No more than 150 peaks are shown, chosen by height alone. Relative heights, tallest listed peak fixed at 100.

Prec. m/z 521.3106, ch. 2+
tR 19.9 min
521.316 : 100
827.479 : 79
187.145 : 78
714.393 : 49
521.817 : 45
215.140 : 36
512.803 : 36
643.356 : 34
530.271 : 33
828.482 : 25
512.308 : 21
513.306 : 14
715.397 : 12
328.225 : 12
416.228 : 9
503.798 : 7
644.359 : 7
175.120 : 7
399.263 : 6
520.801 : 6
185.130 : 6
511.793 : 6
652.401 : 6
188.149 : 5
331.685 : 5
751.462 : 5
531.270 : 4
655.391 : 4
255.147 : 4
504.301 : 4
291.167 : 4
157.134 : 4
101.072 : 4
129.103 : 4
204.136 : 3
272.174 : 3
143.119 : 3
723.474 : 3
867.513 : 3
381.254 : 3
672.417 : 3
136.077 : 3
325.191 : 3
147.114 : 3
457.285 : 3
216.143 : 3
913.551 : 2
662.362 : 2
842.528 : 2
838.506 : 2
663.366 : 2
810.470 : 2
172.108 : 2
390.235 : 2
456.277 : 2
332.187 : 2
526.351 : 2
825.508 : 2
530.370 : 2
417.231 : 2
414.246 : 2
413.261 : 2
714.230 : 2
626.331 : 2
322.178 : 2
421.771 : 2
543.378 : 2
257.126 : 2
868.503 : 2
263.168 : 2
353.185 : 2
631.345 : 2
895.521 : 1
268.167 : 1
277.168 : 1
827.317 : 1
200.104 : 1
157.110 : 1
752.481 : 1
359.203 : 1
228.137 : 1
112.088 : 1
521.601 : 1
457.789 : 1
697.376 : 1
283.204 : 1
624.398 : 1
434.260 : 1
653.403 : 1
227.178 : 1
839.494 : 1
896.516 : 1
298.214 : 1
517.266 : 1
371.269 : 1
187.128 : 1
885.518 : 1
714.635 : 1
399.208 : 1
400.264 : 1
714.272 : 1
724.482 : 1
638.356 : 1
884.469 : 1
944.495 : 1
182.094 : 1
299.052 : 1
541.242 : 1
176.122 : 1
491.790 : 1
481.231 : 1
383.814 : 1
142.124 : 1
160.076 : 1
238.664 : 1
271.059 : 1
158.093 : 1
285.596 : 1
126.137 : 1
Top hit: TILAINGSPR
Confidence: 0.99
Modifications: none; Formula: C45H80N14O14; Calculated monoisotopic mass: 1040.5978 Da; Share of listed intensity explained: 57%; From protein: Flavodoxin (C3Y92_03460, A0A4P6HYE4); Position in protein: 2-11
Fragment ions:
| m/z | ion |
|---|---|
| 175.12 | y1 |
| 272.17 | y2 |
| 359.20 | y3 |
| 416.23 | y4 |
| 530.27 | y5 |
| 643.36 | y6 |
| 322.18 | y6²⁺ |
| 714.39 | y7 |
| 827.48 | y8 |
| 414.25 | y8²⁺ |
| 215.14 | b2 |
| 328.23 | b3 |
| 399.26 | b4 |
| 157.11 | y1-H2O |
| 158.09 | y1-NH3 |
| 255.15 | y2-NH3 |
| 257.13 | y5-NH3²⁺ |
| 626.33 | y6-NH3 |
| 381.25 | b4-H2O |
| 187.15 | a2 |
| 371.27 | a4 |
| 512.31 | prec-H2O²⁺ |
| 157.13 | int. LA-CO |
| 185.13 | int. LA |
| 227.18 | int. IL |
| 228.14 | int. IN |
| 298.21 | int. ILA |
| 112.09 | imm(R-NH3) |
| 176.12 | y1 iso1 |
| 188.15 | a2 iso1 |
| 216.14 | b2 iso1 |
| 400.26 | b4 iso1 |
| 417.23 | y4 iso1 |
| 531.27 | y5 iso1 |
| 644.36 | y6 iso1 |
| 715.40 | y7 iso1 |
| 828.48 | y8 iso1 |
Probably co-isolated: RLWPVVSGK, charge 2, m/z 521.32; its peaks: y1 147.11, y2 204.14, y3 291.17, y4 390.24, b3 456.28, b5 652.40, b6 751.46, b8 895.52

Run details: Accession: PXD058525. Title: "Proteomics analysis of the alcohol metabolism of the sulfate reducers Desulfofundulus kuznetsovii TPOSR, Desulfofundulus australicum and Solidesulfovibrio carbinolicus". The sample: material: cells; genotype: wild type; treatment: electron donor: ethanol; dose: 20 mM; medium: sulfate basal medium with cobalt and vitamin B12; time: mid-exponential phase. Digest: trypsin. Acquisition details: instrument Orbitrap Exploris 480, fragmentation HCD.